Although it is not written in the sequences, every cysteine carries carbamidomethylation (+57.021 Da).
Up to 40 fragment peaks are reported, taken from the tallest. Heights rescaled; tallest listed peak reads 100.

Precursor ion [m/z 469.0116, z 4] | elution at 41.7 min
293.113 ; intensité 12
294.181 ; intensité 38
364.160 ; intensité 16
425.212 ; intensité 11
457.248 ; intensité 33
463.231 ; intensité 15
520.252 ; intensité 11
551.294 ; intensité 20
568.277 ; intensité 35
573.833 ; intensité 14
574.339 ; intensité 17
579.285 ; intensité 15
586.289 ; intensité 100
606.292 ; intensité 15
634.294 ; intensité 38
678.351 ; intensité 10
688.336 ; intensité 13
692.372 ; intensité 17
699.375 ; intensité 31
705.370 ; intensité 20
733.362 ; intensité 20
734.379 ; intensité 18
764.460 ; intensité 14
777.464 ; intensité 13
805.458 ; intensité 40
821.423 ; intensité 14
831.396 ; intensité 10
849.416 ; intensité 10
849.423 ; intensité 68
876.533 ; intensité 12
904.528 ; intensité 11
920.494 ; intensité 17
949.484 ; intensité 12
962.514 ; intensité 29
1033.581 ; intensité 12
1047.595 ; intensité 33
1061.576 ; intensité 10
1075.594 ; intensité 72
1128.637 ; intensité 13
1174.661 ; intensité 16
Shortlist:
1. ILSKPEHVGNVLEYFK	90%
Mods: none
Chemical formula: C88H137N21O24
Error: +1.5 ppm
Intensity explained: 57%
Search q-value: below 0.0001
Order not fixed by the main ion series: I1-H7, G9-N10, F15-K16
Fragment ions:
293.113 ; intensité 12 (internal EY)
294.181 ; intensité 38 (y2)
364.160 ; intensité 16 (internal PEH)
425.212 ; intensité 11 (?)
457.248 ; intensité 33 (y3)
463.231 ; intensité 15 (internal PEHV)
520.252 ; intensité 11 (internal PEHVG)
551.294 ; intensité 20 (?)
568.277 ; intensité 35 (y4-H2O)
573.833 ; intensité 14 (?)
574.339 ; intensité 17 (?)
579.285 ; intensité 15 (?)
586.289 ; intensité 100 (y4)
606.292 ; intensité 15 (?)
634.294 ; intensité 38 (internal PEHVGN)
678.351 ; intensité 10 (?)
688.336 ; intensité 13 (?)
692.372 ; intensité 17 (?)
699.375 ; intensité 31 (y5)
705.370 ; intensité 20 (?)
733.362 ; intensité 20 (?)
734.379 ; intensité 18 (?)
764.460 ; intensité 14 (?)
777.464 ; intensité 13 (a7)
805.458 ; intensité 40 (b7)
821.423 ; intensité 14 (?)
831.396 ; intensité 10 (?)
849.416 ; intensité 10 (?)
849.423 ; intensité 68 (?)
876.533 ; intensité 12 (a8)
904.528 ; intensité 11 (b8)
920.494 ; intensité 17 (?)
949.484 ; intensité 12 (?)
962.514 ; intensité 29 (?)
1033.581 ; intensité 12 (?)
1047.595 ; intensité 33 (a10)
1061.576 ; intensité 10 (?)
1075.594 ; intensité 72 (b10)
1128.637 ; intensité 13 (?)
1174.661 ; intensité 16 (b11)

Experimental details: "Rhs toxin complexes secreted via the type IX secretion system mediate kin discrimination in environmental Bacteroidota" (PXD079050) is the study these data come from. Sample origin: Chryseobacterium nematophagum. The sample: material: culture supernatant (secreted proteins); genotype: wild type; time: overnight culture; extract: TCA precipitation. Enzyme: trypsin. Spectra from timsTOF HT.